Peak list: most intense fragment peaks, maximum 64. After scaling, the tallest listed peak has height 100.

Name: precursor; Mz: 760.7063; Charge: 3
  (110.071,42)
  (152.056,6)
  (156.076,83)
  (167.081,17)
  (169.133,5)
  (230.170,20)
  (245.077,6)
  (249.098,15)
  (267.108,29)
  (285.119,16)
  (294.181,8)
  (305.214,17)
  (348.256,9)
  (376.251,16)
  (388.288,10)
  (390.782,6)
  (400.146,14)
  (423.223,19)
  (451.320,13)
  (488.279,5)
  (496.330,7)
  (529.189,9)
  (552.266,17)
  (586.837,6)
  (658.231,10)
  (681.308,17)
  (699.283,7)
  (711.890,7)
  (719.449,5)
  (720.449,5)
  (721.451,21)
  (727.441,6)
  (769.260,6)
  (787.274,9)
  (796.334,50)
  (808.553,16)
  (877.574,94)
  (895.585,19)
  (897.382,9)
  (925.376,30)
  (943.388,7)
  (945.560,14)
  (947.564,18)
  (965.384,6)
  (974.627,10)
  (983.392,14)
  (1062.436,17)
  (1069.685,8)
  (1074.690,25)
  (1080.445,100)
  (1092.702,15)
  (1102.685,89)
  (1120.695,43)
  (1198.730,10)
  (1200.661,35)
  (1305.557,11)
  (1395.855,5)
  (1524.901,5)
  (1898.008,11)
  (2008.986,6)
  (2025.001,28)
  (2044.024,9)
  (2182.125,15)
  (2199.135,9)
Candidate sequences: {"(+304.21)-AK(+304.21)S(+79.97)PQPPVEEEDEH": "confident, 99%"}
Elemental formula: C83[13C]14H153N20[15N]4O36P
Share of listed intensity explained: 63%
Precursor neutral mass: 2279.097 Da
Identified fragments:
H immonium	110.071
y1	156.076
int(ED)	245.077
y2-H2O	267.108
y2	285.119
int(PPV)	294.181
cleaved tag	305.214
a1	348.256
b1	376.251
y3	400.146
int(PPVE)	423.223
b3++	488.279
y4	529.189
int(PPVEE)	552.266
y5	658.231
int(PPVEEE)	681.308
int(PVEEED)	699.283
y6-H2O	769.260
y6	787.274
b2	808.553
b3-H3PO4	877.574
a3	947.564
y8-H2O	965.384
b4-H3PO4	974.627
y8	983.392
y9-H2O	1062.436
y9	1080.445
b5-H3PO4	1102.685
b5	1200.661
y11	1305.557
b8-H3PO4	1395.855
b9-H3PO4	1524.901
b12-H3PO4	1898.008

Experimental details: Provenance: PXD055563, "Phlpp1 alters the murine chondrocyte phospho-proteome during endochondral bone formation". Organism: Mus musculus. Recorded for this sample: material: chondrocytes; extract: phosphopeptide enriched (Fe-NTA); fraction: 04. Proteins were cut into peptides with trypsin. Instrument for these spectra: Orbitrap Fusion Lumos.